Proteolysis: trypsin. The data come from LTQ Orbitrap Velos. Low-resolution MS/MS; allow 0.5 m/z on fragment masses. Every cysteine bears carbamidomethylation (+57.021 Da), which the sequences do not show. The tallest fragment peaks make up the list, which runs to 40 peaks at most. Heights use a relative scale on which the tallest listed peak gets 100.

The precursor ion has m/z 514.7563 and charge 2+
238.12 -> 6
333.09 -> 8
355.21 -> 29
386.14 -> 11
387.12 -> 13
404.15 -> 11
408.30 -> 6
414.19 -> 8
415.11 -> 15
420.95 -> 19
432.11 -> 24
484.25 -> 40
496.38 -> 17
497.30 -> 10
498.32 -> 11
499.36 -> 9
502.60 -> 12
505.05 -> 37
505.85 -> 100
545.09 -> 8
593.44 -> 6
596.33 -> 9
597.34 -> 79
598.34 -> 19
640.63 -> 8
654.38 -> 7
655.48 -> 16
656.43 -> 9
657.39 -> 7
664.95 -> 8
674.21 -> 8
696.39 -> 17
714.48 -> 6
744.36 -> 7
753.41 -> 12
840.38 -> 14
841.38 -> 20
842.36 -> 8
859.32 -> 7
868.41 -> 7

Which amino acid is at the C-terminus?
The residue is arginine (R).

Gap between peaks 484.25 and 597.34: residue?
The spacing of 113.09 matches leucine or isoleucine (L/I), whose residue mass is 113.08.

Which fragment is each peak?
432.11 -> y3 +CSR[+10.0083]; 674.21 -> y5 +EL; 840.38 -> y6 +R[+10.0083]; 420.95 -> y6++; 355.21 -> b3 +TSR[+10.0083]; 484.25 -> b4 +E; 597.34 -> b5 +L; 414.19 -> y3-H2O; 415.11 -> y3-NH3; 505.85 -> prec-H2O++; 598.34 -> b5 13C

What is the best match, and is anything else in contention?
TSR[+10.0083]ELCSR[+10.0083]
Assignment confidence: firm

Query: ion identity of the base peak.
The peak at m/z 505.85 is the ion prec-H2O++, which here means the whole peptide after loss of water.

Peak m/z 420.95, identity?
The peak at m/z 420.95 belongs to y6++, i.e. the last 6 residues (RELCSR), charge 2+.

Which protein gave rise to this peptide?
Ski-like protein (SKIL, P12757), residues 468 to 475.